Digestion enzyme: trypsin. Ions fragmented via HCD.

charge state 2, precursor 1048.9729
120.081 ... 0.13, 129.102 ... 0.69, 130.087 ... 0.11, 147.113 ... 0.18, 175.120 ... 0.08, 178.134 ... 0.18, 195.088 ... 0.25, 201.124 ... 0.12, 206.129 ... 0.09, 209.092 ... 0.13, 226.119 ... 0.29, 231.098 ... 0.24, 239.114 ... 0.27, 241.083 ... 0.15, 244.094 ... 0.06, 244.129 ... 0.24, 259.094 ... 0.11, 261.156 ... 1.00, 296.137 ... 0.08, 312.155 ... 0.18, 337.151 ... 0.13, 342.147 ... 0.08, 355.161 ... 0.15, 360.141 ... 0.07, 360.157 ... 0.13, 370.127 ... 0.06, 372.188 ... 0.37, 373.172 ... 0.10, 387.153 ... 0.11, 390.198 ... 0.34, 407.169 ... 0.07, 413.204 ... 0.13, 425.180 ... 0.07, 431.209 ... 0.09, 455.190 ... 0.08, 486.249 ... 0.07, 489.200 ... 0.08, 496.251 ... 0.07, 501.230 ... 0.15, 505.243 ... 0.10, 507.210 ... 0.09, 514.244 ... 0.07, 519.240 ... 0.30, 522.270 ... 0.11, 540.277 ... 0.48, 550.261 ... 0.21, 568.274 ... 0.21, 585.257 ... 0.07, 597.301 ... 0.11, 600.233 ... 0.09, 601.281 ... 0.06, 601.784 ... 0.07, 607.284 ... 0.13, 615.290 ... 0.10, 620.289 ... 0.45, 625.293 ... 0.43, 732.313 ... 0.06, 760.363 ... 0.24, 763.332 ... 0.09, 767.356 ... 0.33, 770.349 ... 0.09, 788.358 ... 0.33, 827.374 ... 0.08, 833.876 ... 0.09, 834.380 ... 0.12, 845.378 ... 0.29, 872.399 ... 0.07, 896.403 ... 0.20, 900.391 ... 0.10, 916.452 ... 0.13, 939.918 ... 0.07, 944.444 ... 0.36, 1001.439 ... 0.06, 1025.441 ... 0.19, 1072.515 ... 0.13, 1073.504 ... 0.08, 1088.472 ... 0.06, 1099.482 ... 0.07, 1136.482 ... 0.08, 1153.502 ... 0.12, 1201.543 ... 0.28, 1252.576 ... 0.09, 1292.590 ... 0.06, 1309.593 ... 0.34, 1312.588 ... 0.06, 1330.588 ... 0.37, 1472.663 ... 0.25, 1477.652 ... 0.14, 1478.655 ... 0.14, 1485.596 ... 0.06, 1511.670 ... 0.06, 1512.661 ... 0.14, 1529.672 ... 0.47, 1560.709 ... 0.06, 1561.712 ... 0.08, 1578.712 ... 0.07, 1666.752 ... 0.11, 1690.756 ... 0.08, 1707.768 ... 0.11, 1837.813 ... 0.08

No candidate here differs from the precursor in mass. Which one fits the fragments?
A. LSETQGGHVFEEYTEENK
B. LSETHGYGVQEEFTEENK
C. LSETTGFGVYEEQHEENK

B, which is LSETHGYGVQEEFTEENK.

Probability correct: 99%
Annotation: 147.11 [y1+]; 261.16 [y2+]; 390.20 [y3+]; 519.24 [y4+]; 620.29 [y5+]; 767.36 [y6+]; 896.40 [y7+]; 1025.44 [y8+]; 1153.50 [y9+]; 1252.58 [y10+]; 1309.59 [y11+]; 1472.66 [y12+]; 1529.67 [y13+]; 1666.75 [y14+]; 833.88 [y14++]; 201.12 [b2+]; 431.21 [b4+]; 568.27 [b5+]; 625.29 [b6+]; 788.36 [b7+]; 845.38 [b8+]; 944.44 [b9+]; 1072.52 [b10+]; 1201.54 [b11+]; 601.28 [b11++]; 1330.59 [b12+]; 1477.65 [b13+]; 1578.71 [b14+]; 1707.77 [b15+]; 129.10 [y1-H2O+]; 130.09 [y1-NH3+]; 244.13 [y2-NH3+]; 372.19 [y3-H2O+]; 373.17 [y3-NH3+]; 501.23 [y4-H2O+]; 1136.48 [y9-NH3+]; 1511.67 [y13-H2O+]; 1512.66 [y13-NH3+]; 939.92 [y16-H2O++]; 312.16 [b3-H2O+]; 413.20 [b4-H2O+]; 550.26 [b5-H2O+]; 607.28 [b6-H2O+]; 770.35 [b7-H2O+]; 827.37 [b8-H2O+]; 1312.59 [b12-H2O+]; 1560.71 [b14-H2O+]; 540.28 [a5+]; 597.30 [a6+]; 760.36 [a7+]; 916.45 [a9+]; 195.09 [internal HG]; 231.10 [internal ET]; 239.11 [internal TH]; 241.08 [internal EE-H2O]; 244.09 [internal EN]; 259.09 [internal EE]; 296.14 [internal THG]; 360.14 [internal TEE]; 387.15 [internal QEE]; 425.18 [internal ETHG]; 455.19 [internal SETH]; 507.21 [internal EEFT]; 120.08 [immonium F]; 601.78 [b11++ isotope]; 834.38 [y14++ isotope]; 1478.66 [b13+ isotope]; 1561.71 [b14-H2O+ isotope]